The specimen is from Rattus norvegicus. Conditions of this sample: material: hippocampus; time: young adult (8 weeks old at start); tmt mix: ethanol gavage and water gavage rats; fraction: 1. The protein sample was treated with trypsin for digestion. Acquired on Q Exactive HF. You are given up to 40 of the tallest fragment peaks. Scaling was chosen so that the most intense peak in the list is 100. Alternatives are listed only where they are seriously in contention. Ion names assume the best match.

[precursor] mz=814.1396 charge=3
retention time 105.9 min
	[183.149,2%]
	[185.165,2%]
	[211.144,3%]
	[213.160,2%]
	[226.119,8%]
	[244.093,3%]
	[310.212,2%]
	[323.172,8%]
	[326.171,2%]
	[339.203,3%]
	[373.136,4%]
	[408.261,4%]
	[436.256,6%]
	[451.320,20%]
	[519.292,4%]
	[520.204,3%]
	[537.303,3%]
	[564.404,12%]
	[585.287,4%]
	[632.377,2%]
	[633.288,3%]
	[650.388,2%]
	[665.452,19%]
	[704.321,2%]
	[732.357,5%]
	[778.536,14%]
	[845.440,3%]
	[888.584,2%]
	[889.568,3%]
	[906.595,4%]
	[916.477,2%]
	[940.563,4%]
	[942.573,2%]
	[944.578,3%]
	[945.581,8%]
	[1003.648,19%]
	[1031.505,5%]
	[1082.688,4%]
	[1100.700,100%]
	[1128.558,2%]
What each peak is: [(451.320, "y1+ +K[+304.2071]"), (564.404, "y2+ +I"), (665.452, "y3+ +T"), (778.536, "y4+ +L"), (906.595, "y5+ +Q"), (1003.648, "y6+ +P"), (1100.700, "y7+ +P"), (213.160, "b2+ +LV"), (585.287, "b5+ +DQE"), (732.357, "b6+ +F"), (845.440, "b7+ +L"), (916.477, "b8+ +A"), (1031.505, "b9+ +D"), (1128.558, "b10+ +P"), (888.584, "y5-H2O+"), (889.568, "y5-NH3+"), (1082.688, "y7-H2O+"), (185.165, "a2+"), (183.149, "int. PL-CO"), (211.144, "int. PL"), (226.119, "int. PQ"), (244.093, "int. DQ"), (310.212, "int. PLV"), (323.172, "int. PPQ"), (326.171, "int. DPL"), (339.203, "int. PQL"), (373.136, "int. DQE"), (436.256, "int. PPQL"), (520.204, "int. DQEF"), (537.303, "int. PPQLT"), (632.377, "int. PLVPPQ"), (650.388, "int. PPQLTI")]
Proposed sequence: LVDQEFLADPLVPPQLTIK[+304.2071]
Conf.: 99%
Also possible: none
Theoretical neutral mass: 2439.3950 Da; Error: +0.8 ppm; Intensity explained: 90%; Bond coverage: 14 of 18; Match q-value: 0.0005; Measured neutral mass: 2439.397 Da